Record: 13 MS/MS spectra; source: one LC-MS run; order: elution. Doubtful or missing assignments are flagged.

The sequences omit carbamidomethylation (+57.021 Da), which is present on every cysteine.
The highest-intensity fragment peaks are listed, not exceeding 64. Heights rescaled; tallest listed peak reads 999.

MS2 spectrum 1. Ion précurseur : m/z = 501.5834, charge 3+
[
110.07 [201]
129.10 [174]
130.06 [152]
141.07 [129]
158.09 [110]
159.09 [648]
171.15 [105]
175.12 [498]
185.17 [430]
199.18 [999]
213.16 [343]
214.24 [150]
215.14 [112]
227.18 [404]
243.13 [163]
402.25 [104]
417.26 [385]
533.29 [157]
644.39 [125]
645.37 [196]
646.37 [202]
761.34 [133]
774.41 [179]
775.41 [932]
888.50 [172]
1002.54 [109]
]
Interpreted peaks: no ion series assigned
Peptide call: unassigned
Observed mass: 1501.728 Da

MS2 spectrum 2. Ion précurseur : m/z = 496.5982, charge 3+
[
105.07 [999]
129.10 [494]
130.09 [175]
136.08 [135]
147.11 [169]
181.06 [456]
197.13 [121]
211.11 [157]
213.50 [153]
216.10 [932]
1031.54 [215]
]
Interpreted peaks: 147.11 y1; 1031.54 y9; 216.10 b2; 129.10 y1-H2O; 130.09 y1-NH3
Peptide call: SQIQGDELRVQSK (prob. 0.90)
PTMs: none
Observed mass: 1486.773 Da
Order taken from the database: S1-Q2, I3-Q4, G5-S12

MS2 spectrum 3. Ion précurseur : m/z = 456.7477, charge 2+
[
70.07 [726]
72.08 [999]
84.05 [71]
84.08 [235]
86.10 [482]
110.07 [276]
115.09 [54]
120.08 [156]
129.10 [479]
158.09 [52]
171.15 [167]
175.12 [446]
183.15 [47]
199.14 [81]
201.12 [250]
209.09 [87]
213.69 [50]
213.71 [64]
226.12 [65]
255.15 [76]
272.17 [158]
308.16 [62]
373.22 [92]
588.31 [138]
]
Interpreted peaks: no ion series assigned
Peptide call: unidentified
Observed mass: 911.481 Da

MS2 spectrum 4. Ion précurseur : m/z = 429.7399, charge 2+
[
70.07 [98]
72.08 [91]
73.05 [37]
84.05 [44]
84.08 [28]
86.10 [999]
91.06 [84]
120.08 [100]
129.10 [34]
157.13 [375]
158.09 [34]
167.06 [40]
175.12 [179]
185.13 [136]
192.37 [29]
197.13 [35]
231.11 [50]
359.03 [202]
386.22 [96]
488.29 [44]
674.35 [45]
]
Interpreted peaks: no ion series assigned
Peptide call: unknown
Observed mass: 857.465 Da

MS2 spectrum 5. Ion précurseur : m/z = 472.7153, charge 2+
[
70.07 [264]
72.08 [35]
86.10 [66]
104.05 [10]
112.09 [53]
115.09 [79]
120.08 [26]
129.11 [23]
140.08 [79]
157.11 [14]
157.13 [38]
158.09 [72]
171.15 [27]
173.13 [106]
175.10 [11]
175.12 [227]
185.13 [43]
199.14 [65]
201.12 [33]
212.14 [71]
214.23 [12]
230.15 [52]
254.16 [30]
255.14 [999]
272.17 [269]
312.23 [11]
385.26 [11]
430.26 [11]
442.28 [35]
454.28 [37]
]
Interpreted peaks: no ion series assigned
Peptide call: no confident match
Observed mass: 943.416 Da

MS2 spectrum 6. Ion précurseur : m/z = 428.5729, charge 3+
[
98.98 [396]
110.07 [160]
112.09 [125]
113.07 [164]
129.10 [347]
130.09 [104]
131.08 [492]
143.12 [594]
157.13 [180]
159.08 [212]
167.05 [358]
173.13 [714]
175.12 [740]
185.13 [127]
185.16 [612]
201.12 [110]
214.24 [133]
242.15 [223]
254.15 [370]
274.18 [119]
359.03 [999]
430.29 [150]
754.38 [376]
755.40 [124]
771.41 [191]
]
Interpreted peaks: 175.12 y1; 274.18 y2; 430.29 y3; 771.41 y6; 159.08 b2; 754.38 y6-NH3; 254.15 b3-H2O; 131.08 a2; 242.15 LAG internal; 112.09 imm R-NH3
Peptide call: ASLAGLPEDRVR (prob. 0.75); alternatively another sequence or form (prob. 0.25)
Observed mass: 1282.697 Da

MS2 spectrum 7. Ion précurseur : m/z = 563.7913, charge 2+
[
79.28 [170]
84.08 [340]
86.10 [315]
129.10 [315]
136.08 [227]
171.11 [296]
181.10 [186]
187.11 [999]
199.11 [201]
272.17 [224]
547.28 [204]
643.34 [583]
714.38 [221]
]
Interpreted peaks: 643.34 y6; 714.38 y7; 129.10 y1-H2O; 187.11 a2; 171.11 LG internal; 181.10 PT-H2O internal; 199.11 PT internal; 84.08 imm K-NH3; 86.10 imm L/I
Peptide call: DVPTAPDNLGK (prob. 0.60); alternatively another sequence or form (prob. 0.40)
Observed mass: 1125.568 Da

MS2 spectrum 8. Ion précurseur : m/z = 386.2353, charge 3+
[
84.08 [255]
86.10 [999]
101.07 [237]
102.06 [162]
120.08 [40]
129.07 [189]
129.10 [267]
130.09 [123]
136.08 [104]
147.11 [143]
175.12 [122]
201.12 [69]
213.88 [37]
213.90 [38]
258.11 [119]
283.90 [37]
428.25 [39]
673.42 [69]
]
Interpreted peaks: 175.12 y1; 86.10 imm L/I
Peptide call: TTRTPIRGVR (prob. 0.60); alternatively another sequence or form (prob. 0.40)
Observed mass: 1155.684 Da

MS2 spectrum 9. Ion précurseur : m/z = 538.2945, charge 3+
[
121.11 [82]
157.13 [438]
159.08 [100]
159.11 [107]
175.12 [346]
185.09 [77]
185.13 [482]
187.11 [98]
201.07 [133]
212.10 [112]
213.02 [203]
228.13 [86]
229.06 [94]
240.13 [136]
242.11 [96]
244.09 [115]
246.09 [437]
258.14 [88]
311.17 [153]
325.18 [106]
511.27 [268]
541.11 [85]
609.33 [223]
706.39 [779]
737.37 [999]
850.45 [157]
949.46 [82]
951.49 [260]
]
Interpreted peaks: no ion series assigned
Peptide call: unassigned
Observed mass: 1611.862 Da

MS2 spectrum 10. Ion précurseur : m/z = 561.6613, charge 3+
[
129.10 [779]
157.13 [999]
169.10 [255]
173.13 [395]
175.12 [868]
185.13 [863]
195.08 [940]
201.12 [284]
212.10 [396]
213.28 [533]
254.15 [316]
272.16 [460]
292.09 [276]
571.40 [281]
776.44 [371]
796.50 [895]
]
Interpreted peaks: 175.12 y1; 776.44 y8; 185.13 b2; 272.16 b3; 254.15 b3-H2O; 157.13 a2; 169.10 PA internal; 173.13 SL-CO internal; 201.12 SL internal
Peptide call: IASLATPPRPPAPPAAR (prob. 0.60); alternatively another sequence or form (prob. 0.40)
Observed mass: 1681.962 Da

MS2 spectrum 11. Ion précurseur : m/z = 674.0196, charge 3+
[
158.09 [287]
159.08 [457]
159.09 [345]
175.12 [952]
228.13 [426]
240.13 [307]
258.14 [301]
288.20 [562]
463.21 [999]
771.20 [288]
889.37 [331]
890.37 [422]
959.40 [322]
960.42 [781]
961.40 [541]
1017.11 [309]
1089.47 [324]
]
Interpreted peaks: no ion series assigned
Peptide call: unassigned
Observed mass: 2019.037 Da

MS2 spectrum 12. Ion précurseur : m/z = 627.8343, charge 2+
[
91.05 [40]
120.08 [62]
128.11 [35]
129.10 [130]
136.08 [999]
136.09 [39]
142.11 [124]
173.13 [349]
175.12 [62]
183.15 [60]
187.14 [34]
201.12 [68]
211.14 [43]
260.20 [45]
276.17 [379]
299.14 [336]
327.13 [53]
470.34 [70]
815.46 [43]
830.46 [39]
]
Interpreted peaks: no ion series assigned
Peptide call: not identified
Observed mass: 1253.654 Da

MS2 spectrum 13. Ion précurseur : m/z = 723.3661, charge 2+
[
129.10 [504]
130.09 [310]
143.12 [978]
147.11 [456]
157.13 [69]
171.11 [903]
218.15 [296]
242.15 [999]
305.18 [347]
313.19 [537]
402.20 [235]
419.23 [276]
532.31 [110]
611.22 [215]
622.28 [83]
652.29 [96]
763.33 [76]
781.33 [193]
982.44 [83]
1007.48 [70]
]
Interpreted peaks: no ion series assigned
Peptide call: unidentified
Observed mass: 1444.718 Da

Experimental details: Derived from Microbacterium sp. LEw-1055. The sample: strain: Viu22. Digestion of the proteins employed trypsin. Mass spectrometer: Q Exactive HF.